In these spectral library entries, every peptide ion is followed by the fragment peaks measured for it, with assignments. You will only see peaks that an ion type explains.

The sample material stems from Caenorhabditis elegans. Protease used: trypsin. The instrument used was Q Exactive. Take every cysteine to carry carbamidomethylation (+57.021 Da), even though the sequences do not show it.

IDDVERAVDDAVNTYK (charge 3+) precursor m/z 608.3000
productMz = 129.1021 | int = 32.5 | label = y1-H2O
productMz = 136.0758 | int = 32.4 | label = imm Y
productMz = 147.1128 | int = 29.6 | label = y1
productMz = 201.1234 | int = 39.3 | label = a2
productMz = 229.1181 | int = 47.7 | label = b2
productMz = 310.1754 | int = 15.8 | label = y2
productMz = 525.2675 | int = 20.3 | label = y4
productMz = 690.8381 | int = 29.1 | label = y12++
productMz = 695.3747 | int = 21.7 | label = y6
productMz = 740.3741 | int = 23.3 | label = y13++
productMz = 797.8870 | int = 89.9 | label = y14++
productMz = 846.4006 | int = 15.3 | label = y15-H2O++
productMz = 855.4016 | int = 100.0 | label = y15++
Certainty: almost certain, 99%